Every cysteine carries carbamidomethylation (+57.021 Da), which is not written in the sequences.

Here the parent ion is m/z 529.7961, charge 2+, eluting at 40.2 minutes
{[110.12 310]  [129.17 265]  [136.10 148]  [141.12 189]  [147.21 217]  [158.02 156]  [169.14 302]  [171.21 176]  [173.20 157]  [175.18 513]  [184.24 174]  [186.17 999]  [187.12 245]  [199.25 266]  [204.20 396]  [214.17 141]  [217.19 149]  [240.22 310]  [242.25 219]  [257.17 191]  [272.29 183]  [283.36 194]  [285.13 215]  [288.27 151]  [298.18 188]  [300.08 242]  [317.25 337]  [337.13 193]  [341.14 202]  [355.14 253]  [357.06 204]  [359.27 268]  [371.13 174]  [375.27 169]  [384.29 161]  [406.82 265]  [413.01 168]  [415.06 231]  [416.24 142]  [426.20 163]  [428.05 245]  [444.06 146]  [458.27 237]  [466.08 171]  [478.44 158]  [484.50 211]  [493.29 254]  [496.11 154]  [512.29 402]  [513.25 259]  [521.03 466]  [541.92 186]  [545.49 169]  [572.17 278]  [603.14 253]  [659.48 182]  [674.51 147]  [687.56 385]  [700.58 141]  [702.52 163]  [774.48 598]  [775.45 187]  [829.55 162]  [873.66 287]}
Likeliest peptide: ANVSDGVVIGK
Reliability: 99%
Elemental formula: C45H79N13O16 | Calculated mass: 1057.5768 Da | Protein match: Asp23/Gls24 family envelope stress response protein (DR_0389, Q9RXC6) | Organism: Deinococcus radiodurans | Precursor neutral mass: 1057.578 Da
Peaks accounted for: 147.21 y1 | 204.20 y2 | 317.25 y3 | 687.56 y7 | 774.48 y8 | 873.66 y9 | 186.17 b2 | 285.13 b3 | 129.17 y1-H2O | 169.14 b2-NH3 | 355.14 b4-NH3 | 257.17 a3 | 521.03 p-H2O^2 | 775.45 y8 M+1

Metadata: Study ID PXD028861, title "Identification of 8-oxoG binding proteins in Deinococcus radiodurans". Derived from Deinococcus radiodurans R1 = ATCC 13939 = DSM 20539. Experimental condition: strain: R1 (ATCC 13939); material: whole-cell lysate; genotype: wild type; treatment: 8-oxoG-modified RNA bait; medium: TGY; time: harvested at OD600 0.8; extract: RNA affinity pull-down eluate. The proteins had been digested by trypsin. Precursors were fragmented using HCD. Fragment tolerance: 0.5 m/z.